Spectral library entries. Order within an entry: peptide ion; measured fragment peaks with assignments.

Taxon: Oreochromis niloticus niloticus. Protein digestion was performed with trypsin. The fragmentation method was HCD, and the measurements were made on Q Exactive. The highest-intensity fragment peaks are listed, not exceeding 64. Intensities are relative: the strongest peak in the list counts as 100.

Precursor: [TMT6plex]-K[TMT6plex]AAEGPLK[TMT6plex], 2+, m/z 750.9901
m/z: 1343.849, I: 82;
m/z: 1342.848, I: 27;
m/z: 1342.678, I: 2;
m/z: 1328.841, I: 4;
m/z: 1326.834, I: 5;
m/z: 1325.831, I: 5;
m/z: 1271.810, I: 15;
m/z: 1190.742, I: 2;
m/z: 1186.725, I: 4;
m/z: 1143.718, I: 7;
m/z: 1125.704, I: 13, ion: b7;
m/z: 1097.708, I: 8, ion: a7;
m/z: 914.552, I: 28, ion: y7;
m/z: 858.546, I: 35, ion: b4;
m/z: 857.543, I: 3;
m/z: 843.516, I: 12, ion: y6;
m/z: 830.553, I: 8, ion: a4;
m/z: 772.477, I: 11, ion: y5;
m/z: 759.440, I: 4;
m/z: 758.443, I: 2;
m/z: 754.471, I: 3, ion: y5-H2O;
m/z: 741.985, I: 8, ion: parent-H2O++;
m/z: 729.504, I: 15, ion: b3;
m/z: 728.493, I: 3;
m/z: 727.992, I: 2;
m/z: 701.508, I: 4, ion: a3;
m/z: 701.423, I: 3;
m/z: 672.428, I: 11;
m/z: 671.929, I: 2;
m/z: 663.915, I: 2;
m/z: 658.466, I: 14, ion: b2;
m/z: 643.435, I: 38, ion: y4;
m/z: 630.472, I: 3, ion: a2;
m/z: 587.429, I: 35, ion: b1;
m/z: 586.414, I: 15, ion: y3;
m/z: 586.319, I: 2;
m/z: 563.356, I: 3, ion: b7++;
m/z: 559.435, I: 11, ion: a1;
m/z: 528.336, I: 2;
m/z: 458.288, I: 3, ion: b5++;
m/z: 429.776, I: 4, ion: b4++;
m/z: 376.276, I: 44, ion: y1;
m/z: 375.273, I: 2;
m/z: 343.255, I: 3;
m/z: 330.271, I: 2;
m/z: 329.240, I: 2;
m/z: 313.244, I: 4;
m/z: 248.181, I: 4;
m/z: 230.170, I: 100, ion: tag ion;
m/z: 229.167, I: 3;
m/z: 188.160, I: 7;
m/z: 186.153, I: 3;
m/z: 175.157, I: 8;
m/z: 175.119, I: 2;
m/z: 173.150, I: 6;
m/z: 158.136, I: 7;
m/z: 158.130, I: 6;
m/z: 157.133, I: 4;
m/z: 156.123, I: 7;
m/z: 155.126, I: 2;
m/z: 149.540, I: 3;
m/z: 149.428, I: 3;
m/z: 149.317, I: 4;
m/z: 110.072, I: 3
Match probability: 0.99

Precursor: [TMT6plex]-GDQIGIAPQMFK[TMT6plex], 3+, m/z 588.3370
m/z: 1008.523, I: 10;
m/z: 963.561, I: 4;
m/z: 892.522, I: 3;
m/z: 884.506, I: 28, ion: b7;
m/z: 879.496, I: 35, ion: y5;
m/z: 856.511, I: 4, ion: a7;
m/z: 813.469, I: 34, ion: b6;
m/z: 785.474, I: 19, ion: a6;
m/z: 782.445, I: 12, ion: y4;
m/z: 778.431, I: 9;
m/z: 765.425, I: 17, ion: y4-NH3;
m/z: 739.457, I: 4;
m/z: 707.395, I: 4;
m/z: 700.385, I: 100, ion: b5;
m/z: 699.383, I: 5;
m/z: 668.383, I: 8;
m/z: 654.387, I: 56, ion: y3;
m/z: 652.352, I: 14;
m/z: 643.363, I: 18, ion: b4;
m/z: 634.341, I: 5;
m/z: 626.373, I: 28;
m/z: 615.369, I: 9, ion: a4;
m/z: 551.304, I: 6;
m/z: 530.278, I: 45, ion: b3;
m/z: 523.346, I: 51, ion: y2;
m/z: 505.320, I: 8;
m/z: 504.764, I: 4;
m/z: 502.284, I: 5, ion: a3;
m/z: 489.362, I: 3;
m/z: 471.314, I: 7;
m/z: 463.309, I: 17;
m/z: 447.314, I: 3;
m/z: 440.253, I: 16, ion: y5++;
m/z: 433.297, I: 4;
m/z: 431.739, I: 10, ion: y5-NH3++;
m/z: 419.247, I: 4;
m/z: 402.219, I: 22, ion: b2;
m/z: 382.721, I: 10;
m/z: 376.276, I: 64, ion: y1;
m/z: 357.160, I: 8, ion: int(PQM);
m/z: 350.695, I: 9;
m/z: 322.185, I: 5;
m/z: 297.157, I: 3, ion: int(APQ);
m/z: 265.642, I: 3;
m/z: 262.176, I: 4, ion: y2++;
m/z: 248.181, I: 4;
m/z: 244.093, I: 6, ion: int(DQ);
m/z: 230.171, I: 38, ion: tag ion;
m/z: 228.134, I: 3;
m/z: 226.119, I: 58, ion: int(PQ);
m/z: 226.083, I: 5;
m/z: 198.124, I: 15, ion: int(PQ-CO);
m/z: 171.113, I: 4, ion: int(IG);
m/z: 169.098, I: 5, ion: int(AP);
m/z: 167.082, I: 4;
m/z: 143.118, I: 8, ion: int(IG-CO);
m/z: 141.103, I: 4, ion: int(AP-CO);
m/z: 136.076, I: 28;
m/z: 120.081, I: 19, ion: imm F;
m/z: 115.087, I: 28;
m/z: 110.072, I: 6;
m/z: 104.053, I: 5, ion: imm M;
m/z: 102.056, I: 7;
m/z: 101.072, I: 12, ion: imm Q
Match probability: 0.99

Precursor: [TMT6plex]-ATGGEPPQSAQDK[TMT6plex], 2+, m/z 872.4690
m/z: 1588.820, I: 23;
m/z: 1586.799, I: 19;
m/z: 1544.221, I: 4;
m/z: 1516.763, I: 6;
m/z: 1514.788, I: 4;
m/z: 1443.733, I: 5, ion: y12;
m/z: 1368.664, I: 18, ion: b12;
m/z: 1099.594, I: 52, ion: y8;
m/z: 1002.543, I: 20, ion: y7;
m/z: 967.503, I: 5, ion: b8;
m/z: 944.481, I: 5;
m/z: 942.474, I: 4;
m/z: 934.149, I: 4;
m/z: 906.483, I: 5;
m/z: 863.965, I: 26;
m/z: 848.724, I: 4;
m/z: 830.959, I: 4;
m/z: 818.418, I: 5;
m/z: 810.734, I: 4;
m/z: 806.866, I: 5;
m/z: 777.433, I: 13, ion: y5;
m/z: 764.738, I: 13;
m/z: 764.413, I: 5;
m/z: 760.764, I: 4;
m/z: 742.394, I: 7, ion: b6;
m/z: 724.331, I: 13;
m/z: 690.403, I: 5, ion: y4;
m/z: 645.342, I: 97, ion: b5;
m/z: 619.363, I: 14, ion: y3;
m/z: 617.347, I: 28, ion: a5;
m/z: 550.301, I: 25, ion: y8++;
m/z: 516.299, I: 14, ion: b4;
m/z: 491.304, I: 22, ion: y2;
m/z: 481.241, I: 4, ion: int(PPQSA);
m/z: 460.235, I: 4;
m/z: 459.276, I: 11, ion: b3;
m/z: 421.841, I: 4;
m/z: 405.480, I: 3;
m/z: 402.257, I: 18, ion: b2;
m/z: 376.276, I: 79, ion: y1;
m/z: 375.272, I: 4;
m/z: 363.167, I: 4;
m/z: 358.230, I: 5;
m/z: 330.267, I: 4;
m/z: 301.208, I: 35, ion: b1;
m/z: 273.213, I: 26, ion: a1;
m/z: 269.788, I: 4;
m/z: 248.182, I: 7;
m/z: 235.678, I: 4;
m/z: 233.127, I: 3;
m/z: 230.170, I: 100, ion: tag ion;
m/z: 209.092, I: 12;
m/z: 204.087, I: 7;
m/z: 195.849, I: 4;
m/z: 181.098, I: 8;
m/z: 175.157, I: 6;
m/z: 175.119, I: 7;
m/z: 168.066, I: 13;
m/z: 156.833, I: 3;
m/z: 155.594, I: 4;
m/z: 155.082, I: 4;
m/z: 138.055, I: 20;
m/z: 110.521, I: 4;
m/z: 106.721, I: 3
Match probability: 0.99